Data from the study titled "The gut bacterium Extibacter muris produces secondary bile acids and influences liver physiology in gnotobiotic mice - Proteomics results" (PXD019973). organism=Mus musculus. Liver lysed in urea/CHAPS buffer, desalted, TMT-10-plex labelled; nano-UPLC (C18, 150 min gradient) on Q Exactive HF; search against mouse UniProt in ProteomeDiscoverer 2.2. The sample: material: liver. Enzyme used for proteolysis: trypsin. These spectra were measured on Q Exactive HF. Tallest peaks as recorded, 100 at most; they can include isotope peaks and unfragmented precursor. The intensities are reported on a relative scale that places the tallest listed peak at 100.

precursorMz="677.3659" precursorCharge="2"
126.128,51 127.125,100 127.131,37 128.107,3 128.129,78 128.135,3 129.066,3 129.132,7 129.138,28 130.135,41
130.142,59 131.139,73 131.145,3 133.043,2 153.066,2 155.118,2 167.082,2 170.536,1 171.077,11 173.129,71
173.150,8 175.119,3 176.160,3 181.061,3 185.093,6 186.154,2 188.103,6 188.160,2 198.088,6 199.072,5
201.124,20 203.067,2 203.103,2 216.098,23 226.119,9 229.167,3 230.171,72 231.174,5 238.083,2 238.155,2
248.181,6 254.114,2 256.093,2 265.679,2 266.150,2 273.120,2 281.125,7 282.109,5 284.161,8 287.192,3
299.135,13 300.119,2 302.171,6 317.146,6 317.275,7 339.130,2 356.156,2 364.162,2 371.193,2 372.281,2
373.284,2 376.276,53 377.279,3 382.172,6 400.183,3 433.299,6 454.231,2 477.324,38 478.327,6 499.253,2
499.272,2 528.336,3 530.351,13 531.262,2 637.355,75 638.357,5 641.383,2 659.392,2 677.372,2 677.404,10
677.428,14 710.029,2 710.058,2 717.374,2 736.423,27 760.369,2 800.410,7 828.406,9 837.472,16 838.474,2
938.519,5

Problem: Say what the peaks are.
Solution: 376.276 y1, 477.324 y2, 637.355 y3, 736.423 y4, 837.472 y5, 938.519 y6, 201.124 b2, 302.171 b3, 717.374 b7, 284.161 b3-H2O, 499.253 b5-H2O, 173.129 a2, 677.372 p^2, 185.093 int. TT-H2O, 188.103 int. TN-CO, 198.088 int. TN-H2O, 203.103 int. TT, 216.098 int. TN, 299.135 int. TNT-H2O, 317.146 int. TNT, 133.043 imm C(cam), 230.171 intact tag, 126.128 tag reporter, 127.125 tag reporter, 127.131 tag reporter, 128.129 tag reporter, 128.135 tag reporter, 129.132 tag reporter, 129.138 tag reporter, 130.135 tag reporter, 130.142 tag reporter, 131.139 tag reporter, 131.145 tag reporter, 231.174 intact tag M+1, 377.279 y1 M+1, 478.327 y2 M+1, 638.357 y3 M+1, 838.474 y5 M+1

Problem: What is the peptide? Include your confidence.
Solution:
- SITNTTVC(cam)TK(tmt) (confidence 0.99)